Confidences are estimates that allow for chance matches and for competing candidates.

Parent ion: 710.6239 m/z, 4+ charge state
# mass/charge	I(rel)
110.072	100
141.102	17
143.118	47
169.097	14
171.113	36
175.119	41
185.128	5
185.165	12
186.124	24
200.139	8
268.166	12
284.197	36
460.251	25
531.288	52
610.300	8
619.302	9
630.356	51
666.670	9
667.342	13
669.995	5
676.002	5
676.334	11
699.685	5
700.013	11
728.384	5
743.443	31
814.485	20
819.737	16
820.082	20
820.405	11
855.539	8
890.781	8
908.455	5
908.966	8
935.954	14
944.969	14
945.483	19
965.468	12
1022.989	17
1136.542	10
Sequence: AVIVK(+57.02)NIDDGTSDRPYSHALVAGIDR
Assignment confidence: 80%
Next best: something unlisted (20%)
Peaks accounted for: y1 +R 175.119, y4 +GID 460.251, y5 +A 531.288, y6 +V 630.356, y7 +L 743.443, y8 +A 814.485, y18++ 965.468, y19++ +D 1022.989, y21++ +NI 1136.542, y22+++ +K(+57.02) 819.737, b2 +AV 171.113, b3 +I 284.197, b17++ 944.969, b18+++ +H 676.002, b19+++ +A 699.685, y15-NH3++ 820.405, b17-H2O++ 935.954, a2 143.118, int. AL 185.128, imm(H) 110.072, b18+++ iso1 676.334

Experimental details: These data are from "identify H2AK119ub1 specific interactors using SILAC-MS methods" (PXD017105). The sample material stems from Homo sapiens. Conditions of this sample: strain: HEK293T; material: nuclear extract pull-down; extract: mononucleosome pull-down, in-gel digest; bait: H2AK119ub1 mononucleosome and unmodified H2A mononucleosome mixed. Proteolysis: trypsin. Measured on Q Exactive (HCD).